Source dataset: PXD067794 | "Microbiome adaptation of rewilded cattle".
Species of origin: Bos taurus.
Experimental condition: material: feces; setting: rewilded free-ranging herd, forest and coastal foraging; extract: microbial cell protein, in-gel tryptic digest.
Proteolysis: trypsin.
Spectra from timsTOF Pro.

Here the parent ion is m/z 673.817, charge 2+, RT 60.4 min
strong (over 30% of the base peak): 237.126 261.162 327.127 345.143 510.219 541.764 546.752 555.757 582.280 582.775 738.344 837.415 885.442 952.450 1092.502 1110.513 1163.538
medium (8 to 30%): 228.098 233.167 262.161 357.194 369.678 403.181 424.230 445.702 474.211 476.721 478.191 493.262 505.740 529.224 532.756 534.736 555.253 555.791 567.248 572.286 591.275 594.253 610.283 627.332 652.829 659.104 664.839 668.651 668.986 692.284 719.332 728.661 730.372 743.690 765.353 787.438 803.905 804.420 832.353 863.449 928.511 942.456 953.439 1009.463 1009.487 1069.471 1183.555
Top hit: FLYGEQVDGTAF [99%]
PTMs: none
Molecular formula: C63H87N13O20
Calculated mass: 1345.6190 Da
Intensity explained: 40%
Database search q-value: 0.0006
Taxon: Bos taurus
Specificity: one end was not made by the enzyme
Order not shown by the fragments: F1-L2, G4-E5, A11-F12
Fragment annotation: {"237.126": "y2", "510.219": "y5", "261.162": "b2", "424.230": "b3", "610.283": "b5", "738.344": "b6", "837.415": "b7", "952.450": "b8", "1009.463": "b9", "1110.513": "b10", "591.275": "y6-H2O", "719.332": "y7-H2O", "1092.502": "b10-H2O", "1163.538": "b11-H2O", "233.167": "a2", "345.143": "int(DGTA)", "478.191": "int(YGEQ)"}